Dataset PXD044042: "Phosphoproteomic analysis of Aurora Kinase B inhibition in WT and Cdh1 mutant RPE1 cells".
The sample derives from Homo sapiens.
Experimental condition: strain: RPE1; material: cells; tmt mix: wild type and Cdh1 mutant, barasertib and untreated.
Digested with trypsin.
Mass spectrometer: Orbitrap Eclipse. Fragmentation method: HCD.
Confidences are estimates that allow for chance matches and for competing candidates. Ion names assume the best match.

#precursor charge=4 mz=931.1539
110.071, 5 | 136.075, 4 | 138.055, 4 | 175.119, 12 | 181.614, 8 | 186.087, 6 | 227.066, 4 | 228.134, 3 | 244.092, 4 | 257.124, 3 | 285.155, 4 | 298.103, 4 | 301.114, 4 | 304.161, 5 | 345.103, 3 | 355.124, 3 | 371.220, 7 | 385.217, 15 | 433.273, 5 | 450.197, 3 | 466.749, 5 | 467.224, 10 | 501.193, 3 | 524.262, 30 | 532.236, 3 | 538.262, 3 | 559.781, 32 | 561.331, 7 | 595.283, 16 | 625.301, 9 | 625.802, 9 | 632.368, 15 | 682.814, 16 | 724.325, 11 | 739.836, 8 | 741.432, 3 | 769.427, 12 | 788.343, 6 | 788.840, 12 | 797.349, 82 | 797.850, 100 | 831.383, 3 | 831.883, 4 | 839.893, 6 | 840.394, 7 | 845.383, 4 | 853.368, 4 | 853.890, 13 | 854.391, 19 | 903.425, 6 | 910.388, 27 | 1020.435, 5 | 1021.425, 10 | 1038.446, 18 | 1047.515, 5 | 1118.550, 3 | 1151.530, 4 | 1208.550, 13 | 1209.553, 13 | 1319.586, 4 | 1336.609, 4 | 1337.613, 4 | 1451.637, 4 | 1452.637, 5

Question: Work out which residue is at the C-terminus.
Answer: Arginine (R)

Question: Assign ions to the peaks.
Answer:
  110.071 immonium H
  136.075 immonium Y
  175.119 y_1
  257.124 int. QGA
  285.155 int. VQG
  301.114 int. DQG
  304.161 y_2
  345.103 int. DND
  385.217 b_4^2+
  433.273 b_1
  450.197 y_3-NH3
  467.224 y_3
  538.262 y_4
  561.331 b_2
  595.283 y_5
  632.368 b_3
  724.325 y_6
  741.432 a_4
  769.427 b_4
  853.368 y_7
  910.388 y_8
  1020.435 y_9-H2O
  1021.425 y_9-NH3
  1038.446 y_9
  1151.530 y_10
  1208.550 y_11
  1209.553 y_11 isotope
  1319.586 y_12-NH3
  1336.609 y_12
  1337.613 y_12 isotope
  1451.637 y_13
  1452.637 y_13 isotope

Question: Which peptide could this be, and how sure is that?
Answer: (tmtpro)-QQAHY(ph)DAMDNDIVQGAEDQGIQGEEGAYER
P(correct): 99%